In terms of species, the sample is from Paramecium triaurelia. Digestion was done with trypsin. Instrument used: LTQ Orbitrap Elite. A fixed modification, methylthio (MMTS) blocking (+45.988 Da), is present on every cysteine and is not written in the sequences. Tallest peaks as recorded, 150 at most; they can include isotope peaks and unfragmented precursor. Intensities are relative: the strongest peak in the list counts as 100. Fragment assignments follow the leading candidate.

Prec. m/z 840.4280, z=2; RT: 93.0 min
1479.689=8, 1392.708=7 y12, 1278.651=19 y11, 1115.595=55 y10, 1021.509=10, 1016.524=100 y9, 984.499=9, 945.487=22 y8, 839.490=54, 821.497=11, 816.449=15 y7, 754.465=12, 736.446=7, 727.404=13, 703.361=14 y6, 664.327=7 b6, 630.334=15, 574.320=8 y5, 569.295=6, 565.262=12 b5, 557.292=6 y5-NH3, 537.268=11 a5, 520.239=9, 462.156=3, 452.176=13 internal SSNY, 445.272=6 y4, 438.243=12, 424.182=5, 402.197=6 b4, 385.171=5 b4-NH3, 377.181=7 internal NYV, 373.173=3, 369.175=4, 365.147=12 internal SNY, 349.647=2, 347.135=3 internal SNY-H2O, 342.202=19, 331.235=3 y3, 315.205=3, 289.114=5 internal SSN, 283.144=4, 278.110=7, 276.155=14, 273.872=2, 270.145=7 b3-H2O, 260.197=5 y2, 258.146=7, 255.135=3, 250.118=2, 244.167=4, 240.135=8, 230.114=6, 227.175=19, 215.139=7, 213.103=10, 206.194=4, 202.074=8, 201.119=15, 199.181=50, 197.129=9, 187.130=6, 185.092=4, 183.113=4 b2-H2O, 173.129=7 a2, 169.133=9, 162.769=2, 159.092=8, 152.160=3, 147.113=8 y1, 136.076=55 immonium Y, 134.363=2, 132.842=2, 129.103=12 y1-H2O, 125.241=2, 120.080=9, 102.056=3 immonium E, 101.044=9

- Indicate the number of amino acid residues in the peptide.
  The peptide is 15 residues long.

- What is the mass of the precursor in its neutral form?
  Applying (m/z − 1.00728) × 2 yields 1678.841 Da.

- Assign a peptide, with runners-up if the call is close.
  LSSNYVAEIEENALK
Confidence: 99%

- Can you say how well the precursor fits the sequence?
  From the calculated m/z, 840.4280, an error of 0.0 ppm follows.

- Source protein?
  Pre-mRNA-processing factor 19 (POCTA_138.1.T0590142, A0A8S1V5T4, Paramecium octaurelia), residues 155 to 169.

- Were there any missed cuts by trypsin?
  None.